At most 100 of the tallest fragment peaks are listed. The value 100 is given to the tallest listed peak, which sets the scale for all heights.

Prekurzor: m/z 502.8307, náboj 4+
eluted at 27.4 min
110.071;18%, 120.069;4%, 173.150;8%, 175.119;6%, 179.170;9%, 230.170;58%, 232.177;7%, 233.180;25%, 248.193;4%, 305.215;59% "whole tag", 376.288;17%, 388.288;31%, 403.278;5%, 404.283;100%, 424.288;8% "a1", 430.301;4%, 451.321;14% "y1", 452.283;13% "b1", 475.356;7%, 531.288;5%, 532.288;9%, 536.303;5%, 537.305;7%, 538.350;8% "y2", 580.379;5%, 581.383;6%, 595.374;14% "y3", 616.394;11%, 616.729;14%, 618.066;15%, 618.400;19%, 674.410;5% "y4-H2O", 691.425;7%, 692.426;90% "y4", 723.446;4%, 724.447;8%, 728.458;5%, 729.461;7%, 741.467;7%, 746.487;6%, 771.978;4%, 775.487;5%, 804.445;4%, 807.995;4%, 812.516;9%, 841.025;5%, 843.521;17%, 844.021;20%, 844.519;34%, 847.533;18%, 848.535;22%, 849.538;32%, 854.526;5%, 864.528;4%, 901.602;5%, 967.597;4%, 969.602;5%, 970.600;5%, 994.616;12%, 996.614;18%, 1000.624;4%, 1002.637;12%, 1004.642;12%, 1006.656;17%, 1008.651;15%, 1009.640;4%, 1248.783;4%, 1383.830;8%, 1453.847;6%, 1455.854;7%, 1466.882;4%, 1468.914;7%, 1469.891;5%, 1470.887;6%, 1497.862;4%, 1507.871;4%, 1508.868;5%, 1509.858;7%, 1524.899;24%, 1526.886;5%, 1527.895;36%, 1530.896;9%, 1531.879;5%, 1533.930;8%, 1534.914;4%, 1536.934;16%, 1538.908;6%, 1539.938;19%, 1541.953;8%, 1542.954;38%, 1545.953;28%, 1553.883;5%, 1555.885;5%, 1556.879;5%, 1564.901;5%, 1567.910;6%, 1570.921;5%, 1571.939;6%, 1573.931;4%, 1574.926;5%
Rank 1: [TMTpro]-FK[TMTpro]K[TMTpro]PGSK[TMTpro], 0.90
Elemental formula: C69[13C]28H162N14[15N]8O21 | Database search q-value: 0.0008 | Observed mass: 2007.294 Da

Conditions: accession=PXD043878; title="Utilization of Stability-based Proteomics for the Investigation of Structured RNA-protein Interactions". In terms of species, the sample is from Homo sapiens. Sample details: strain: LNCaP; material: nuclear lysate. Enzymatic digestion was performed using trypsin. Data were collected with HCD fragmentation on Orbitrap Exploris 480.